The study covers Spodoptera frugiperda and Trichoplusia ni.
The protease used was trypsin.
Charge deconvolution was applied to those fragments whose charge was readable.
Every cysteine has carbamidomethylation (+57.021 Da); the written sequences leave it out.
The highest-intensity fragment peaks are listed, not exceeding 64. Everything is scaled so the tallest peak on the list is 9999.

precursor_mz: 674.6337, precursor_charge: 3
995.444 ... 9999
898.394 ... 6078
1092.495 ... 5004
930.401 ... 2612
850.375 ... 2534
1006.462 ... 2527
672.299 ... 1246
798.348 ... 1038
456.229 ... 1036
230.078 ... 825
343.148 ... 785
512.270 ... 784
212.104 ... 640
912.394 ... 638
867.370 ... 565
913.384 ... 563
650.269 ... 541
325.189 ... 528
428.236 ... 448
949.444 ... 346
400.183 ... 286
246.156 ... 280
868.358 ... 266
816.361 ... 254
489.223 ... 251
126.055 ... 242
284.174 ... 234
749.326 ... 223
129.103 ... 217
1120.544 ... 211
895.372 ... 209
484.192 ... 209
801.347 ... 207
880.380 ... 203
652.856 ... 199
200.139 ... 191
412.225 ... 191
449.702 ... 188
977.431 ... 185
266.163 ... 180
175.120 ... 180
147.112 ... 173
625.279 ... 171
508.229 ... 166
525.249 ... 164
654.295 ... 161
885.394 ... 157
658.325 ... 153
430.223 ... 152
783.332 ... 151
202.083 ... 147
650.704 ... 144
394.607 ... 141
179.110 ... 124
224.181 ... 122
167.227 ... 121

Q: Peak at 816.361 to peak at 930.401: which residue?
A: The gap equals 114.040 and corresponds to asparagine (N), which has a residue mass of 114.043.

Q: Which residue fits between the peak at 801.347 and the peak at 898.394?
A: The distance between the peaks is 97.047, which fits the residue mass of proline (P), 97.053.

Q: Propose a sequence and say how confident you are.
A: MPNISEGSNPPPECPMHK (high)

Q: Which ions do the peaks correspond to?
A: y8 (995.444), y7 (898.394), y9 (1092.495), b9 (930.401), b6 (672.299), b8-18 (798.348), b4 (456.229), b3 (343.148), y4 (512.270), PN internal (212.104), b9-18 (912.394), b9-17 (913.384), PNI internal (325.189), a4 (428.236), b8 (816.361), y8-18^2+ (489.223), y2 (284.174), y1-18 (129.103), y6 (801.347), y7-18 (880.380), y7^2+ (449.702), y8-18 (977.431), y2-18 (266.163), y1 (147.112), b5-18 (525.249), b6-18 (654.295), y6-18 (783.332), SN internal (202.083)

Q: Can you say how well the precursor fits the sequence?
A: A theoretical m/z of 674.6341 puts the error at -0.6 ppm.

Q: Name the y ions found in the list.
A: y1, y2, y4, y6, y7, y8 and y9.